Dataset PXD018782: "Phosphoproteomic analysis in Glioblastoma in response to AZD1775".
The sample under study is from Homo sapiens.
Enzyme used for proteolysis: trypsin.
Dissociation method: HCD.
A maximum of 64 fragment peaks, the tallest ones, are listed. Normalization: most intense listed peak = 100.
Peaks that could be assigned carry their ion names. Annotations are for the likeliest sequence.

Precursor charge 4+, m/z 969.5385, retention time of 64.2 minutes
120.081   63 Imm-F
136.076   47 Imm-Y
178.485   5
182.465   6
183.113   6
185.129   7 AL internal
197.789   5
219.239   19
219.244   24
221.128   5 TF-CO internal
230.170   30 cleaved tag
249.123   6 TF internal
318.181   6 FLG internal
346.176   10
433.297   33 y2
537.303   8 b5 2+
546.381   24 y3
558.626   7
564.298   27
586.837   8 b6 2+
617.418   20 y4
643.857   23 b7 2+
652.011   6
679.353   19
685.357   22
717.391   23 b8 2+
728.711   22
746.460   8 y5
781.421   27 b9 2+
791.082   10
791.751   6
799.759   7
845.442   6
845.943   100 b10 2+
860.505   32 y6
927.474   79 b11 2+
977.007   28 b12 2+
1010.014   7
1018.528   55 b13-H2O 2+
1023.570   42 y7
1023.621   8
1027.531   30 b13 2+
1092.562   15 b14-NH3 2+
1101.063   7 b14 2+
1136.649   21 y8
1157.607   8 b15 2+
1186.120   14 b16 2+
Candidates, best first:
1. (tmt)-NK(tmt)DQEVNFQEYVTFLGALALIYNEALK(tmt)G (confidence 0.99)
Modified residues: a TMT 6/10/11-plex tag on the N-terminus, a TMT 6/10/11-plex tag on K2 and a TMT 6/10/11-plex tag on K27; Molecular formula: C170[13C]12H283N38[15N]3O51; Precursor error: +3.2 ppm; Share of listed intensity explained: 77%; Bonds covered: 19 of 27; From protein: Protein S100-A6 (S100A6, P06703); Position in protein: 63-90; Order not shown by the fragments: N1-E5, A17-L20, K27-G28